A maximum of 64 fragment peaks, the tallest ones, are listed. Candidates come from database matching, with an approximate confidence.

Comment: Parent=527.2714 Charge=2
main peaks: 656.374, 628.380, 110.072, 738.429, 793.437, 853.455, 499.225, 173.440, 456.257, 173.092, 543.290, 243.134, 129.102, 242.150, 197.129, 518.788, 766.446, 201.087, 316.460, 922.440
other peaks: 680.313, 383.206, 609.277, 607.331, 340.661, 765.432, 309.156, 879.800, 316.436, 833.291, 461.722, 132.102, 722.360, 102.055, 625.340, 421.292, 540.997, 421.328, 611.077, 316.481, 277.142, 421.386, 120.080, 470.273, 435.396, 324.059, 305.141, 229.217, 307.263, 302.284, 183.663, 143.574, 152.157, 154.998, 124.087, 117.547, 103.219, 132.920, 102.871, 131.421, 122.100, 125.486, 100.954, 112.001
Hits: {"AEDHRALEI": "very likely"}
Modifications: none
Calculated monoisotopic mass: 1052.5251 Da
Precursor mass error: +3.0 ppm
Backbone bonds with an ion: 5 of 8
Protein: NADPH:adrenodoxin oxidoreductase, mitochondrial (FDXR, P22570)
Protein positions: 135-143
Protein's organism: Homo sapiens
Order taken from the database: A1-E2, H4-R5, L7-E8
Peak labels:
132.102 y1
738.429 y6
853.455 y7
201.087 b2
609.277 b5
305.141 b5²⁺
680.313 b6
340.661 b6²⁺
922.440 b8
461.722 b8²⁺
243.134 y2-H2O
173.092 a2
470.273 int. RALE
102.055 Imm-E
110.072 Imm-H

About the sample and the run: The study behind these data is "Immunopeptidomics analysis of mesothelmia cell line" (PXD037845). Species: Homo sapiens. The peptides were analyzed without enzymatic digestion. Run on Orbitrap Fusion.